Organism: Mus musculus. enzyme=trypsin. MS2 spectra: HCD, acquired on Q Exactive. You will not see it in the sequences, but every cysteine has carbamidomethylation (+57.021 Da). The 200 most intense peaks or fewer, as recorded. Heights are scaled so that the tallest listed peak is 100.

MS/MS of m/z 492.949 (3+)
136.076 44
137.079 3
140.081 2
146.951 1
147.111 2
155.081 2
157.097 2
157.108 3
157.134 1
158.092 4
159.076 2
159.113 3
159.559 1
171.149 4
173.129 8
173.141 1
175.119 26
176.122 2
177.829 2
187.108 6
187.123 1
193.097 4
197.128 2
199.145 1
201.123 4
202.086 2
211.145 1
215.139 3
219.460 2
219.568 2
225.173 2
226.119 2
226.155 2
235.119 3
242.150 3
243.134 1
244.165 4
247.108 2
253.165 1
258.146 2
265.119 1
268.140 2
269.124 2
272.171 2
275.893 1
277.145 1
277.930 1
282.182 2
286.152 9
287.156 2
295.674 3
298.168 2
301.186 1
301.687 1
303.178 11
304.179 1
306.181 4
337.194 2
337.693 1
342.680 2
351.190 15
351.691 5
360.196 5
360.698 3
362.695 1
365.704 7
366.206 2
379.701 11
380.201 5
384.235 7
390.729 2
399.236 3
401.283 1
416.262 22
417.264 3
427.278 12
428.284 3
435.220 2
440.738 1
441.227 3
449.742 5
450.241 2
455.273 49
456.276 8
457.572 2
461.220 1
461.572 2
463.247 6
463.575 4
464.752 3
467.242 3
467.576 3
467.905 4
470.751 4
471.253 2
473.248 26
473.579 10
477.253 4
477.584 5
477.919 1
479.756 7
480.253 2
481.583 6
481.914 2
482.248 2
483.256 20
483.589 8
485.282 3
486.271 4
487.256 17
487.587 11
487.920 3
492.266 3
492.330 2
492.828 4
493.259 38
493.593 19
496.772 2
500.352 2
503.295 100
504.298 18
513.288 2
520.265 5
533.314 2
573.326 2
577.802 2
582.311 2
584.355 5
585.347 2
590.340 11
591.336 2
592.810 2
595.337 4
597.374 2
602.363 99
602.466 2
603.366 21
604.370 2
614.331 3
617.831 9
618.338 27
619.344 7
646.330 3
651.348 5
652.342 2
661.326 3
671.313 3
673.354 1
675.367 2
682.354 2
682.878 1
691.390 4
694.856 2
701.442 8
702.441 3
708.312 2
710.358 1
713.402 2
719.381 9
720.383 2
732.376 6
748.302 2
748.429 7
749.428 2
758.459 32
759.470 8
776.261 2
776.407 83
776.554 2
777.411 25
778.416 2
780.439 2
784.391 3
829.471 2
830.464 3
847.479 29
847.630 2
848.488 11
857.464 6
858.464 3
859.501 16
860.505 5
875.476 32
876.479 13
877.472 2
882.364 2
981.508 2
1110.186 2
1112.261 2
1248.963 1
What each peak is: 175.119 = y1 +R; 303.178 = y2 +Q; 416.262 = y3 +L; 503.295 = y4 +S; 602.363 = y5 +V; 301.687 = y5++; 758.459 = y7 +GV; 859.501 = y8 +T; 384.235 = b3 +RLN; 455.273 = b4 +A; 618.338 = b5 +Y; 719.381 = b6 +T; 360.196 = b6++; 776.407 = b7 +G; 875.476 = b8 +V; 157.108 = y1-H2O; 158.092 = y1-NH3; 286.152 = y2-NH3; 399.236 = y3-NH3; 485.282 = y4-H2O; 486.271 = y4-NH3; 584.355 = y5-H2O; 253.165 = b2-NH3; 351.190 = b6-H2O++; 379.701 = b7-H2O++; 857.464 = b8-H2O; 427.278 = a4; 590.340 = a5; 691.390 = a6; 847.479 = a8; 157.097 = int. GV; 159.076 = int. TG; 159.113 = int. VS-CO; 171.149 = int. VV-CO; 173.129 = int. SL-CO; 187.108 = int. VS; 199.145 = int. VV; 201.123 = int. SL; 242.150 = int. LQ; 247.108 = int. YT-H2O; 258.146 = int. TGV; 265.119 = int. YT; 136.076 = Y immonium; 137.079 = Y immonium iso1; 176.122 = y1 iso1; 287.156 = y2-NH3 iso1; 304.179 = y2 iso1; 351.691 = b6-H2O++ iso1; 360.698 = b6++ iso1; 380.201 = b7-H2O++ iso1; 417.264 = y3 iso1; 428.284 = a4 iso1; 456.276 = b4 iso1; 504.298 = y4 iso1; 603.366 = y5 iso1; 604.370 = y5 iso2; 619.344 = b5 iso1; 720.383 = b6 iso1; 777.411 = b7 iso1; 778.416 = b7 iso2; 848.488 = a8 iso1; 858.464 = b8-H2O iso1; 860.505 = y8 iso1; 876.479 = b8 iso1
Peptide: RLNAYTGVVSLQR
Assignment confidence: 0.99
PTMs: none
Molecular formula: C64H109N21O19
Explained intensity: 65%
Bonds covered: 10 of 12
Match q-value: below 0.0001
Source protein: Fibulin-2 (Fbln2, P37889)
Location: 1171-1183
Taxon: Mus musculus
Neutral mass: 1475.825 Da
Order not fixed by the main ion series: R1-N3